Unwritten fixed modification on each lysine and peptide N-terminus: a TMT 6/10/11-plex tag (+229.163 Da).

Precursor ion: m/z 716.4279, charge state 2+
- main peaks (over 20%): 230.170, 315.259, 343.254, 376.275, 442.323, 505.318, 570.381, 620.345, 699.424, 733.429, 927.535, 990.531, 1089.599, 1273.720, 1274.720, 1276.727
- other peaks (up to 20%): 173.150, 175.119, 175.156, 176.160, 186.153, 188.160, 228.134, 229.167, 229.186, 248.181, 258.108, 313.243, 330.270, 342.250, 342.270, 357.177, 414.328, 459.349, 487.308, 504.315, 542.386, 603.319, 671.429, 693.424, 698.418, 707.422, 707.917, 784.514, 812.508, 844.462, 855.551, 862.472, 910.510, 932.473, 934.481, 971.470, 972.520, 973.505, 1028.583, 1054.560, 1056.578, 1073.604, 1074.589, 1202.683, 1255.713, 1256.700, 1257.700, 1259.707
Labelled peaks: 376.28 y1+ +K, 505.32 y2+ +E, 620.35 y3+ +D, 733.43 y4+ +I, 862.47 y5+ +E, 990.53 y6+ +Q, 1089.60 y7+ +V, 343.25 b1+ +L, 442.32 b2+ +V, 570.38 b3+ +Q, 699.42 b4+ +E, 812.51 b5+ +I, 927.54 b6+ +D, 1056.58 b7+ +E, 487.31 y2-H2O+, 603.32 y3-NH3+, 844.46 y5-H2O+, 972.52 y6-H2O+, 973.51 y6-NH3+, 910.51 b6-NH3+, 315.26 a1+, 414.33 a2+, 542.39 a3+, 671.43 a4+, 784.51 a5+, 1028.58 a7+, 707.42 p-H2O++, 707.92 p-NH3++, 228.13 internal-VQ, 258.11 internal-QE, 357.18 internal-VQE, 230.17 whole tag
Peptide call: LVQEIDEK (99%)
Modified residues: only the fixed ones | Molecular formula: C58[13C]8H112N12[15N]2O20 | Precursor error: +1.8 ppm | Backbone bonds with an ion: 7 of 7 | Protein match: PIH1 domain-containing protein 1 (Pih1D1, Q9VK57) | Residues: 225-232 | Order taken from the database: none

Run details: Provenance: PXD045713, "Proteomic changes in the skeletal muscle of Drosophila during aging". The origin of the sample is Drosophila melanogaster. Recorded for this sample: run type: fraction series; strain: w1118; material: thorax (skeletal muscle), male; mixed conditions: age 1 week and 8 weeks; fraction: 12. Proteins were cut into peptides with trypsin. Note that the data were acquired on Orbitrap Fusion with HCD fragmentation.